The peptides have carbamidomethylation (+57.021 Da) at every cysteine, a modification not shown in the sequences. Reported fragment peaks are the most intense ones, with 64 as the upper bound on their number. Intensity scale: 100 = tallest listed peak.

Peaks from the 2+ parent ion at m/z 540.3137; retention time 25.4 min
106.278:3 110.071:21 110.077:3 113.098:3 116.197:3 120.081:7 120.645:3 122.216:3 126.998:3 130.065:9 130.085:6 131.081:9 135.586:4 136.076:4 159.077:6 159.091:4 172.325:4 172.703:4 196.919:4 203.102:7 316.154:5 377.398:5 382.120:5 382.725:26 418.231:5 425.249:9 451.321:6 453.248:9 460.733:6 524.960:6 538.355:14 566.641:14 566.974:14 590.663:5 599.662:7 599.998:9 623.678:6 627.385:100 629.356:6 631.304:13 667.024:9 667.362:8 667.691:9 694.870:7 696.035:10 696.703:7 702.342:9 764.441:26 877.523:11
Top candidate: TTIHPILER
How sure: tentative, 40%
Fragment matches:
imm. H: 110.071
b2: 203.102
y6++: 382.725
a4: 425.249
b4: 453.248
y5: 627.385
y6: 764.441
y7: 877.523

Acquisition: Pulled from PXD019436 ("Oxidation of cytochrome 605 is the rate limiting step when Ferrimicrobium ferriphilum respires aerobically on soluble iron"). Source species: Ferrimicrobium acidiphilum DSM 19497. Sample conditions: strain: DSM 19497; material: cells. The peptides come from proteins digested with trypsin. The measurements used Orbitrap Fusion as the mass spectrometer and HCD for fragmentation.